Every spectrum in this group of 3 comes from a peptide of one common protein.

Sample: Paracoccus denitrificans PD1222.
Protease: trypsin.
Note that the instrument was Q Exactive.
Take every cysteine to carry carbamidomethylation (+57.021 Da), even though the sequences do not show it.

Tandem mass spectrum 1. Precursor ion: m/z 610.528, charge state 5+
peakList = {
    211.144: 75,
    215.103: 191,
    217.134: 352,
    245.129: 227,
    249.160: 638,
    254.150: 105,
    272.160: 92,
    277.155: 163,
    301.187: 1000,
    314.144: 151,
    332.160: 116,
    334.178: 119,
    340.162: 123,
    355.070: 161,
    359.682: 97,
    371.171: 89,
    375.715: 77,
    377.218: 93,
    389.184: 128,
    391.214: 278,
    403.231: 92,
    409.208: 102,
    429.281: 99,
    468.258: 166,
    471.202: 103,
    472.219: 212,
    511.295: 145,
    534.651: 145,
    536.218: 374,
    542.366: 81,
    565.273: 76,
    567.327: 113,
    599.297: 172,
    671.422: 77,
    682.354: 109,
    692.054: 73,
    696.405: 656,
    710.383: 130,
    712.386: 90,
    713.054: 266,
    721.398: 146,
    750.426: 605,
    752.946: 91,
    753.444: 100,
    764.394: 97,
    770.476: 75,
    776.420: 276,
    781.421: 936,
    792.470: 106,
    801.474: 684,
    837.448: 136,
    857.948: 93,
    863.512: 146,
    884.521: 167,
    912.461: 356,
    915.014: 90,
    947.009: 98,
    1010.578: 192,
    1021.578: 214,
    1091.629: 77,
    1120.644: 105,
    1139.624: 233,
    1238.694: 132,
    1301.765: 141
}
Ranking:
- VDVKPGNAMPFSGM(ox)PIGTIVHNVELKPGK [99%]
Interpreted peaks: 301.187 is y3, 429.281 is y4, 542.366 is y5, 770.476 is y7, 884.521 is y8, 1021.578 is y9, 511.295 is y9(2+), 1120.644 is y10, 696.405 is y13(2+), 752.946 is y14(2+), 801.474 is y15(2+), 534.651 is y15(3+), 947.009 is y18(2+), 713.054 is y20(3+), 215.103 is b2, 710.383 is b7, 781.421 is b8, 391.214 is b8(2+), 912.461 is b9, 753.444 is y7-NH3, 792.470 is y15-H2O(2+), 915.014 is y18-CH4SO(2+), 764.394 is b8-NH3, 211.144 is int. PI, 217.134 is int. PF-CO, 245.129 is int. PF, 254.150 is int. IGT-H2O, 272.160 is int. IGT, 332.160 is int. PFS, 340.162 is int. PGNA, 389.184 is int. PFSG, 471.202 is int. PGNAM, 536.218 is int. PFSGM(ox)
Probably co-isolated: IYGAGQVEFLPHIVER, charge 3, m/z 610.00; its peaks: 277.155 is b2, 334.178 is b3, 403.231 is y3, 750.426 is y6, 863.512 is y7, 1010.578 is y8, 1139.624 is y9, 1238.694 is y10

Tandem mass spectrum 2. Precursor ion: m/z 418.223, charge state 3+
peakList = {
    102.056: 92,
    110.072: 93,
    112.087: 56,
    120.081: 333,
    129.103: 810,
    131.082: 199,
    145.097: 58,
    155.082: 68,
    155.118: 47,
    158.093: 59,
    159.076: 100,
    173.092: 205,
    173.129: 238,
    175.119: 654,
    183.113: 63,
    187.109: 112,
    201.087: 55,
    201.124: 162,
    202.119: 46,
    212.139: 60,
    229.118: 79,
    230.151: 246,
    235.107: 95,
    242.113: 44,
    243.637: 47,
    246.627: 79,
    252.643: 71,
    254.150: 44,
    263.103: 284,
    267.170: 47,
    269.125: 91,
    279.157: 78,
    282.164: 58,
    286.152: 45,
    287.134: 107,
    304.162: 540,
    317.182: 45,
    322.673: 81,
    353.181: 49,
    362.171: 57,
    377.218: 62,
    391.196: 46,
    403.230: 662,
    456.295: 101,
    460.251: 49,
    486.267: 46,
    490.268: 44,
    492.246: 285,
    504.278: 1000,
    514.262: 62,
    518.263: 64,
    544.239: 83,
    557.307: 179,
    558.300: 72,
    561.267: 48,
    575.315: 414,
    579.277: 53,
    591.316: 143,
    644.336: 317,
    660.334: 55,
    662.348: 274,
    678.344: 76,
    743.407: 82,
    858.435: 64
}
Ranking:
- TKFDVSATVER [98%]
Interpreted peaks: 175.119 is y1, 304.162 is y2, 403.230 is y3, 202.119 is y3(2+), 504.278 is y4, 252.643 is y4(2+), 575.315 is y5, 662.348 is y6, 230.151 is b2, 377.218 is b3, 492.246 is b4, 246.627 is b4(2+), 591.316 is b5, 678.344 is b6, 158.093 is y1-NH3, 286.152 is y2-H2O, 287.134 is y2-NH3, 486.267 is y4-H2O, 243.637 is y4-H2O(2+), 557.307 is y5-H2O, 279.157 is y5-H2O(2+), 644.336 is y6-H2O, 322.673 is y6-H2O(2+), 743.407 is y7-H2O, 858.435 is y8-H2O, 212.139 is b2-H2O, 660.334 is b6-H2O, 131.082 is int. SA-CO, 145.097 is int. AT-CO, 155.082 is int. AT-H2O, 159.076 is int. SA, 173.092 is int. AT, 173.129 is int. TV-CO, 183.113 is int. TV-H2O, 187.109 is int. VS, 201.124 is int. TV, 229.118 is int. VE, 235.107 is int. FD-CO, 263.103 is int. FD, 362.171 is int. FDV, 391.196 is int. KFD, 490.268 is int. KFDV, 102.056 is Imm-E, 112.087 is Imm-R-NH3, 120.081 is Imm-F

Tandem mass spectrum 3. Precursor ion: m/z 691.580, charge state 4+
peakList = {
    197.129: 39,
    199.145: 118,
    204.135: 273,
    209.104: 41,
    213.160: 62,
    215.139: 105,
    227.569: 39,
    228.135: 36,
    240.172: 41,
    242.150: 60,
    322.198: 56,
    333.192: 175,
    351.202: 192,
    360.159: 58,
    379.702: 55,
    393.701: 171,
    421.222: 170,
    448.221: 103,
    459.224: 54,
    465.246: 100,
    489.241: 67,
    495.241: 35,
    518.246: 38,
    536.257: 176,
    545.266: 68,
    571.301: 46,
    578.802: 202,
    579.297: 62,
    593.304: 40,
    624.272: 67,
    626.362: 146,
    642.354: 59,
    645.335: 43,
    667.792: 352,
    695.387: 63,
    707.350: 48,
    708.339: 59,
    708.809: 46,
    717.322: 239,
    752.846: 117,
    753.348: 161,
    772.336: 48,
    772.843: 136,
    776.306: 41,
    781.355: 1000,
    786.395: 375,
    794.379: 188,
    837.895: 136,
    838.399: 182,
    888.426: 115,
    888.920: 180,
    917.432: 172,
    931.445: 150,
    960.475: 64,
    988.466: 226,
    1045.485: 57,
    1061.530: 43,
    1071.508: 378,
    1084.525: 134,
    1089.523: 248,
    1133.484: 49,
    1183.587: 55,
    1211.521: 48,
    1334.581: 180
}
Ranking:
- LVRQECMATIGAVSNSDHSNQNFGK [99%]
Interpreted peaks: 204.135 is y2, 351.202 is y3, 465.246 is y4, 593.304 is y5, 707.350 is y6, 794.379 is y7, 931.445 is y8, 1133.484 is y10, 624.272 is y11(2+), 1334.581 is y12, 667.792 is y12(2+), 717.322 is y13(2+), 752.846 is y14(2+), 781.355 is y15(2+), 837.895 is y16(2+), 888.426 is y17(2+), 213.160 is b2, 626.362 is b5, 786.395 is b6, 393.701 is b6(2+), 917.432 is b7, 459.224 is b7(2+), 988.466 is b8, 1089.523 is b9, 545.266 is b9(2+), 333.192 is y3-H2O, 448.221 is y4-NH3, 708.809 is y13-NH3(2+), 772.336 is y15-H2O(2+), 772.843 is y15-NH3(2+), 1071.508 is b9-H2O, 536.257 is b9-H2O(2+), 960.475 is a8, 1061.530 is a9, 197.129 is int. TI-H2O, 215.139 is int. TI, 228.135 is int. GAV, 242.150 is int. IGA, 753.348 is y14(2+)+i, 838.399 is y16(2+)+i, 888.920 is y17(2+)+i

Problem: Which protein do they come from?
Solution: Large ribosomal subunit protein uL2 (rplB, A1B030).

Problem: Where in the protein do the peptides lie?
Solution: TKFDVSATVER (70-80), VDVKPGNAMPFSGMPIGTIVHNVELKPGK (122-150), LVRQECMATIGAVSNSDHSNQNFGK (183-207).

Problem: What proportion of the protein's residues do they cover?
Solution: The protein has 279 residues and they cover 65 of them (23%).